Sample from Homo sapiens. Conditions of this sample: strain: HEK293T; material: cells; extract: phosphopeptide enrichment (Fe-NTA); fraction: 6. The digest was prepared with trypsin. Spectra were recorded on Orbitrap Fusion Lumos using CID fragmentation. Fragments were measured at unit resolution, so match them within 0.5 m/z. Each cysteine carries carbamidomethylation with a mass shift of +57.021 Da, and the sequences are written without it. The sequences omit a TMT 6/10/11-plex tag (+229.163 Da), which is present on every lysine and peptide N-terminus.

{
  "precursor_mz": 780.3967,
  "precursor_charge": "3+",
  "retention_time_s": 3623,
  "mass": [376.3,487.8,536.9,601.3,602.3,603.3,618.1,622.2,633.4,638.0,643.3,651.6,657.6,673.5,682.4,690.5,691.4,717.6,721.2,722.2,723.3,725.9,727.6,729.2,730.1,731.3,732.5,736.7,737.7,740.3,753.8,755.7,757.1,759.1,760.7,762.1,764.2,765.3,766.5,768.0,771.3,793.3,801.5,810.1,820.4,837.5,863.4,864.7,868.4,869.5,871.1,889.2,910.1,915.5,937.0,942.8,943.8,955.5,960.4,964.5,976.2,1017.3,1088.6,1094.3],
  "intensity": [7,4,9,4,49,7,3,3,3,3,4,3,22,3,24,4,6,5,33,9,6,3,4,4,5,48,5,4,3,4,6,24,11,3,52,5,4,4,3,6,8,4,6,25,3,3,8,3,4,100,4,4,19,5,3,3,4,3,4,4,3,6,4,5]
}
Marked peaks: y1 (376.3), y3 (602.3), y5 (863.4), y10^2+ (725.9), y12^2+ (810.1), b3 (622.2), b4 (721.2), b7 (960.4), b10^2+ (682.4), b13^2+ (869.5), y4-18 (731.3), y3 isotope (603.3), b4 isotope (722.2), y4-18 isotope (732.5)
Match: S(ph)PQVPAAQQM(ox)LNFPEK
Match probability: 98%
Mods: phosphorylation on S1 and oxidation on M10; Calculated mass: 2338.1798 Da; Mass error: -4.9 ppm; Explained intensity: 50%; Cleavages seen: 8 of 15; Source protein: SWI/SNF complex subunit SMARCC1 (SMARCC1, Q92922); Taxon: Homo sapiens; Residues whose order the peaks leave open: S1-Q3, P5-A6, Q8-M10, N12-F13, P14-E15